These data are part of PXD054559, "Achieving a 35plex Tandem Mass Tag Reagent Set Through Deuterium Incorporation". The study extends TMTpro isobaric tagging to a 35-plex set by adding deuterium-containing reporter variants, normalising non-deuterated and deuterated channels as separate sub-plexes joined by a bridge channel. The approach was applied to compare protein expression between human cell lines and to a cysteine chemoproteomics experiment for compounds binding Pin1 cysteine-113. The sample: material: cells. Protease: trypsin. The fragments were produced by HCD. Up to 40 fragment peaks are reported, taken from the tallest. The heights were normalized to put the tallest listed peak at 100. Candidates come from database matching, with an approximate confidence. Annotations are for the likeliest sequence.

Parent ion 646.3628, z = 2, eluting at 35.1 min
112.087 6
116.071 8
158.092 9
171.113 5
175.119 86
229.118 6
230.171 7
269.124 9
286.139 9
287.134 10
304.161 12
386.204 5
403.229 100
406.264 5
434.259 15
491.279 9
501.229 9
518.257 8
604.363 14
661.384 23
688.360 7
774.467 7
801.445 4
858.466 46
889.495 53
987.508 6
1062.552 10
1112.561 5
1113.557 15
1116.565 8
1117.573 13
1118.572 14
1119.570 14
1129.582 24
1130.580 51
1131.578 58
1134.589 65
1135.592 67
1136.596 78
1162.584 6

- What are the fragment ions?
  112.087  Imm-R-NH3
158.092  y(1)-NH3
171.113  int. GL
175.119  y(1)
229.118  int. LD
286.139  int. GLD
287.134  y(2)-NH3
304.161  y(2)
386.204  y(3)-NH3
403.229  y(3)
406.264  a(1)
434.259  b(1)
491.279  b(2)
501.229  y(4)-NH3
518.257  y(4)
604.363  b(3)
661.384  b(4)
688.360  y(6)
774.467  b(5)
801.445  y(7)
858.466  y(8)
889.495  b(6)

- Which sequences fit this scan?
  [TMTpro]-EGLGLDVER
ID confidence: secure

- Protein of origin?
  NF-kappa-B-repressing factor (NKRF, O15226), residues 589 to 597.

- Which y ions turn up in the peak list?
  y1, y2, y3, y4, y6, y7 and y8.

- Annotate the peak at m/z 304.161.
  Identity of m/z 304.161: y(2) - the last 2 residues (ER), charge 1+.

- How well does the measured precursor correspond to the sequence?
  The computed m/z is 646.3625; the error is therefore +0.5 ppm.